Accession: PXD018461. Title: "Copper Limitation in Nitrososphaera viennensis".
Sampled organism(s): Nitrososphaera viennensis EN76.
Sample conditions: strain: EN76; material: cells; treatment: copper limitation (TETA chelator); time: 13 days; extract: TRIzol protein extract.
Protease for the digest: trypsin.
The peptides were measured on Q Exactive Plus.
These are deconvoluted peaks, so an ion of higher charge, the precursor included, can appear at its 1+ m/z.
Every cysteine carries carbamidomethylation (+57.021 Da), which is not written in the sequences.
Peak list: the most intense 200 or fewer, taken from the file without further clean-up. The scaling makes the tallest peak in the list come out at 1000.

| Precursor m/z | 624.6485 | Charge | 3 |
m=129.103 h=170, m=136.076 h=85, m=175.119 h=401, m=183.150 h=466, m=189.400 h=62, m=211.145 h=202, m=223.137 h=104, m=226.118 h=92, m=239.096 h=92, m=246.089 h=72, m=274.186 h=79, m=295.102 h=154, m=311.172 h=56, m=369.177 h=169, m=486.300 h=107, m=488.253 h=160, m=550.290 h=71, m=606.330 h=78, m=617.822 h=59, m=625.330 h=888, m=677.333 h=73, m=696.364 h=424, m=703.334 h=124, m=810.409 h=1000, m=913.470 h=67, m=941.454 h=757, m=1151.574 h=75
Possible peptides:
1) QSLGFSTPLMNASTYVR (prob. 90%)
PTMs: none; Molecular formula: C82H130N22O26S; Matched intensity: 66%; Cleavages seen: 6 of 16; Protein match: DNA-directed RNA polymerase subunit beta (rpoB, A0A060HG39); Location: 638-654; Precursor neutral mass: 1870.924 Da
Peak identities:
  136.08 Imm-Y
  175.12 y1
  183.15 int. PL-CO
  211.15 int. PL
  246.09 int. MN
  274.19 y2
  311.17 b3-H2O
  369.18 b4-NH3
  617.82 y11-H2O++
  696.36 y6
  703.33 b7-H2O
  810.41 y7
  913.47 b9-H2O
  941.45 y8
  1151.57 y10